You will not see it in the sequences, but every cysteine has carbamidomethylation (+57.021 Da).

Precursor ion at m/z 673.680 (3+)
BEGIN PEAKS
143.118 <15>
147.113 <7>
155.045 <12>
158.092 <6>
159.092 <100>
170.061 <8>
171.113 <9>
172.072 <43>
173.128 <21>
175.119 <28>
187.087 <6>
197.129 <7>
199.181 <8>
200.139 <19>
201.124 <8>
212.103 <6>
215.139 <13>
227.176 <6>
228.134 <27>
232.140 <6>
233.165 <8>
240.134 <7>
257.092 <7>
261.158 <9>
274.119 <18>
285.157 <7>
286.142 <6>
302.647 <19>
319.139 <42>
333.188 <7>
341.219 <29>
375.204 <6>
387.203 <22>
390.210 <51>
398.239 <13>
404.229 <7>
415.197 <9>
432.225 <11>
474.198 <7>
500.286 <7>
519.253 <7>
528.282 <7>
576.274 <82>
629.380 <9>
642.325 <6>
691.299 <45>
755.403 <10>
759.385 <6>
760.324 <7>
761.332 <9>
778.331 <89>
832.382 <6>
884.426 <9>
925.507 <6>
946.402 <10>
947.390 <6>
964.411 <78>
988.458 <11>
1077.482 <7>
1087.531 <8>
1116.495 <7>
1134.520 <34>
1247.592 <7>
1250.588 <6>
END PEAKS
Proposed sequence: GNFLINLLGIWSDGEGGTR (confidence 0.99)
Modifications: none | Formula: C90H139N25O28 | Share of listed intensity explained: 81% | Cleavages seen: 13 of 18 | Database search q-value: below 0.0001 | Protein: Transport protein Sec61 alpha subunit (EmuJ_000793000, A0A068YDE8) | Position in protein: 344-362 | Taxon: Echinococcus multilocularis
Fragment matches:
* 143.12 = int LG-CO
* 155.05 = b2-NH3
* 158.09 = y1-NH3
* 159.09 = W immonium
* 171.11 = int LG
* 172.07 = b2
* 175.12 = y1
* 199.18 = int LI-CO
* 200.14 = int IN-CO
* 227.18 = int LI
* 228.13 = int IN
* 233.17 = int FL-CO
* 261.16 = int FL
* 274.12 = int WS
* 319.14 = b3
* 333.19 = y3
* 341.22 = int LIN
* 375.20 = int NFL
* 387.20 = int IWS
* 390.21 = y4
* 398.24 = int NLLG
* 404.23 = a4
* 415.20 = b4-NH3
* 432.23 = b4
* 474.20 = y9-NH3^2+
* 519.25 = y5
* 528.28 = b5-NH3
* 576.27 = y6
* 642.33 = b6-NH3
* 691.30 = y7
* 755.40 = b7-NH3
* 760.32 = y8-H2O
* 778.33 = y8
* 925.51 = b9-NH3
* 946.40 = y9-H2O
* 947.39 = y9-NH3
* 964.41 = y9
* 1134.52 = y11
* 1247.59 = y12

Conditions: Sample species: Echinococcus multilocularis. Conditions of this sample: material: metacestode vesicle tissue; method: nanoLC C18, Q Exactive, data-dependent label-free. The peptides come from proteins digested with trypsin. Fragmentation method: HCD.